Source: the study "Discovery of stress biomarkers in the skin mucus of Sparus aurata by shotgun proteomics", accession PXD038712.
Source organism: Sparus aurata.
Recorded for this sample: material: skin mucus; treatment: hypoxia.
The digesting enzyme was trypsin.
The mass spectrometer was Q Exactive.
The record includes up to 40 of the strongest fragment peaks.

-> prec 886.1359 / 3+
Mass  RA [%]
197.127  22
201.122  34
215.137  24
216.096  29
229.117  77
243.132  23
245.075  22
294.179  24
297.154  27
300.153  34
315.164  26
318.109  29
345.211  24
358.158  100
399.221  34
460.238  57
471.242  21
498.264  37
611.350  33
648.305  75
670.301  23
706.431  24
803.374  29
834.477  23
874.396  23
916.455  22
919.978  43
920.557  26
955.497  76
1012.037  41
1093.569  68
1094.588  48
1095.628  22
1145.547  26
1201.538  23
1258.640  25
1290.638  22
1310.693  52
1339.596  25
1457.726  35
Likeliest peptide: LDEIYIAGLVSHSDLDDRAIEALK
Est. probability: 90%
Modified residues: none
Chemical formula: C117H190N30O40
Calculated monoisotopic mass: 2655.3756 Da
Mass error: +3.9 ppm
Intensity explained: 32%
Protein match: Synaptotagmin binding, cytoplasmic RNA interacting protein, like (SYNCRIP, A0A671YXQ6)
Protein positions: 70-93
Protein's organism: Sparus aurata
Measured neutral mass: 2655.386 Da
Order not fixed by the main ion series: L1-D2, G8-K24
Peak identities: 919.978 (y17^2), 955.497 (y18^2), 1012.037 (y19^2), 1093.569 (y20^2), 229.117 (b2), 358.158 (b3), 471.242 (b4), 201.122 (a2)